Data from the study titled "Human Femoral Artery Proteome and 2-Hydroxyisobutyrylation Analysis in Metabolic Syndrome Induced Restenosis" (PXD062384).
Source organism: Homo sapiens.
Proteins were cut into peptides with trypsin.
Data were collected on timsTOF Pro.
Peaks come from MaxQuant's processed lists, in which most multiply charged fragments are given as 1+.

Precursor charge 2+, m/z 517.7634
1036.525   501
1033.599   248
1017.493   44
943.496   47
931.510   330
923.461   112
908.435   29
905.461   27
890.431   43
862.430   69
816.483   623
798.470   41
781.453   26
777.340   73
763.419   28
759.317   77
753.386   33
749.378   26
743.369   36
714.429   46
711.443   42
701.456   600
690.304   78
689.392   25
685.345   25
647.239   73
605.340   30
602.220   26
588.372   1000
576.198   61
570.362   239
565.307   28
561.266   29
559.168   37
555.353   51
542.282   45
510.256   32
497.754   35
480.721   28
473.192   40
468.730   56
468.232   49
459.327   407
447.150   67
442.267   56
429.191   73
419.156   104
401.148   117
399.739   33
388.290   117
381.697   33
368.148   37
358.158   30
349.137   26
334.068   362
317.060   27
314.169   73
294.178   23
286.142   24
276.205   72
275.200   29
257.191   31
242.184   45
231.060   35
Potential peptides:
* CDDLEALKK (confident, 99%)
Molecular formula: C43H75N11O16S | Calculated mass: 1033.5114 Da | Error: +0.8 ppm | Explained intensity: 61% | Neutral mass: 1033.512 Da | Residues whose order the peaks leave open: L7-K9
Annotation: 231.060 is int(DD), 314.169 is int(LEA), 334.068 is b3, 358.158 is int(DLE), 388.290 is y3, 399.739 is y7-H2O 2+, 442.267 is int(EALK), 447.150 is b4, 459.327 is y4, 473.192 is int(DDLE), 570.362 is y5-H2O, 576.198 is b5, 588.372 is y5, 647.239 is b6, 701.456 is y6, 798.470 is y7-H2O, 816.483 is y7, 931.510 is y8